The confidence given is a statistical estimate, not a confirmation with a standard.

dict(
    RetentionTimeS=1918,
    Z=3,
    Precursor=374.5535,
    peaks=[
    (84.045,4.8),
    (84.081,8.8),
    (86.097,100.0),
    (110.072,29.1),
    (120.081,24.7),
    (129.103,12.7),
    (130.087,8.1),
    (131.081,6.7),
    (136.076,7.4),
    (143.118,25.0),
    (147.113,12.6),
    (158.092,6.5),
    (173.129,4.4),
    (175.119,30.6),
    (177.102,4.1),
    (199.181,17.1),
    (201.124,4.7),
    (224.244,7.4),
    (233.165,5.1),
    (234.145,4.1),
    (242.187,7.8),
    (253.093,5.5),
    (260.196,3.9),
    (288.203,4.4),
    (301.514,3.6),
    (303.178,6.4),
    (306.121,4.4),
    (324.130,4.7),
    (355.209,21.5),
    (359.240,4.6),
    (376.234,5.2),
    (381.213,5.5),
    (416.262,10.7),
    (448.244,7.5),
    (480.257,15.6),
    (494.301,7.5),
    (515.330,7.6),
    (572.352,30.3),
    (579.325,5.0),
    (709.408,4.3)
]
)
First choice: LLADHGVLGAR (confidence 99%)
Modifications: none
Calculated mass: 1120.6353 Da
Precursor error: +3.0 ppm
Neutral mass: 1120.639 Da
Residues the ladder does not order: A3-D4, G9-A10
Matched peaks: [(86.097, "immonium L/I"), (110.072, "immonium H"), (158.092, "y1-NH3+"), (175.119, "y1+"), (199.181, "a2+"), (253.093, "DH internal"), (303.178, "y3+"), (324.130, "ADH internal"), (355.209, "y7++"), (416.262, "y4+"), (448.244, "y9++"), (515.330, "y5+"), (572.352, "y6+"), (709.408, "y7+")]

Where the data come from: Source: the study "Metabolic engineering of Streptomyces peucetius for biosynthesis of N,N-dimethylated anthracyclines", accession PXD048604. Biological source: Streptomyces peucetius subsp. caesius. The proteins were cleaved with trypsin. Mass spectrometer Q Exactive HF, fragmentation HCD.